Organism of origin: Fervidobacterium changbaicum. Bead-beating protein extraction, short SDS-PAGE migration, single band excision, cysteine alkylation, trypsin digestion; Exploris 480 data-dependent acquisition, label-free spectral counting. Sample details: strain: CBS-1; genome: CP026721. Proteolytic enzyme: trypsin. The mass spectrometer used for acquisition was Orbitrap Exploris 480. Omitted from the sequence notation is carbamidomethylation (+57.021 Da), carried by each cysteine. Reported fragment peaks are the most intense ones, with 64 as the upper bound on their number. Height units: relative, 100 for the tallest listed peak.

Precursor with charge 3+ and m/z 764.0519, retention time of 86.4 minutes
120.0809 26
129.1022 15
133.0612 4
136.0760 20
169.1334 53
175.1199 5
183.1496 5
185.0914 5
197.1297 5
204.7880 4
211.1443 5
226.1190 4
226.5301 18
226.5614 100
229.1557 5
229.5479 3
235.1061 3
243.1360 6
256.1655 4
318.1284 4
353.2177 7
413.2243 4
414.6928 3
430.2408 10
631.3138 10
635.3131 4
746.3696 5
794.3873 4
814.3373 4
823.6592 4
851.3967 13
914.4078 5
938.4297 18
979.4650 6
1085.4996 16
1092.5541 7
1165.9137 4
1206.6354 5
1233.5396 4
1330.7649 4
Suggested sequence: MKPITYGMGLIFSGYSNPSAR
Reliability: 90%
Lower-ranked matches: none close
Modifications: none | Calculated mass: 2289.1286 Da | Mass error: +2.3 ppm | Explained intensity: 30% | Bonds covered: 8 of 20 | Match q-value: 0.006 | Protein match: Uncharacterized protein (CBS1_01000, A0ABX5QQC9) | Location: 107-127 | Precursor neutral mass: 2289.134 Da
Explained peaks:
* 120.0809 = imm(F)
* 136.0760 = imm(Y)
* 175.1199 = y1+
* 430.2408 = y4+
* 631.3138 = y6+
* 851.3967 = y8+
* 938.4297 = y9+
* 979.4650 = b9+
* 1085.4996 = y10+
* 1092.5541 = b10+